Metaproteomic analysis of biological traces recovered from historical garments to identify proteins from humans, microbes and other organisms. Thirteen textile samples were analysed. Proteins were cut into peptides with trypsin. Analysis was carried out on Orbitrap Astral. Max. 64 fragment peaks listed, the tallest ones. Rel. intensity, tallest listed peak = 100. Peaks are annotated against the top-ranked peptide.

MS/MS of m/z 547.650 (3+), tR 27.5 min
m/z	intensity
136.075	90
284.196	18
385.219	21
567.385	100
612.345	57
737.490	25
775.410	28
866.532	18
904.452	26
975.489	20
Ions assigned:
m/z 567.385: y5+
m/z 284.196: y5++
m/z 737.490: y7+
m/z 866.532: y8+
m/z 385.219: b3+
m/z 612.345: b5+
m/z 775.410: b6+
m/z 904.452: b7+
m/z 975.489: b8+
m/z 136.075: imm(Y)
Ranked matches:
1. RVEINYEAVPPLLK (highly likely)
Modifications: none
Elemental formula: C76H125N19O21
Calculated mass: 1639.9297 Da
Matched intensity: 100%
Backbone bonds with an ion: 6 of 13
Precursor neutral mass: 1639.928 Da